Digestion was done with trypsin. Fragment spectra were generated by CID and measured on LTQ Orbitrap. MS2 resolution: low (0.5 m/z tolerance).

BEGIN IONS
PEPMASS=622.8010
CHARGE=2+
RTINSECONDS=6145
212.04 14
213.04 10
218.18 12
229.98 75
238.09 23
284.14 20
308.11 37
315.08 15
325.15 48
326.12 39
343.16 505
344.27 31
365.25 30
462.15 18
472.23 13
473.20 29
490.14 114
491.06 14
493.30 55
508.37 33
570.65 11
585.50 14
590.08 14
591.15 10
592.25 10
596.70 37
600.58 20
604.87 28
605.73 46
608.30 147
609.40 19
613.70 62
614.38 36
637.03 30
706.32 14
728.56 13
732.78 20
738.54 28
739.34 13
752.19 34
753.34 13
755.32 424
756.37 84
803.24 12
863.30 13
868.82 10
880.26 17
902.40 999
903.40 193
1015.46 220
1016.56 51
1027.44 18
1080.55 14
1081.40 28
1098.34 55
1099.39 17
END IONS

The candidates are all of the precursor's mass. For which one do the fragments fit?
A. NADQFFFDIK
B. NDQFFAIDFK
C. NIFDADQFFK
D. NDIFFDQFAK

The peptide is NDIFFDQFAK (D). How many b and y ions match? 2 for A, 4 for B, 4 for C and 16 for D.

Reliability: almost certain, 99%
Peaks accounted for: 229.98 -> b2+ | 325.15 -> b3-H2O+ | 343.16 -> b3+ | 365.25 -> y3+ | 473.20 -> b4-NH3+ | 490.14 -> b4+ | 491.06 -> b4+ isotope | 493.30 -> y4+ | 508.37 -> y8++ | 608.30 -> y5+ | 609.40 -> y5+ isotope | 613.70 -> p-H2O++ | 752.19 -> b6+ | 753.34 -> b6+ isotope | 755.32 -> y6+ | 756.37 -> y6+ isotope | 902.40 -> y7+ | 903.40 -> y7+ isotope | 1015.46 -> y8+ | 1016.56 -> y8+ isotope | 1081.40 -> b9-NH3+ | 1098.34 -> b9+ | 1099.39 -> b9+ isotope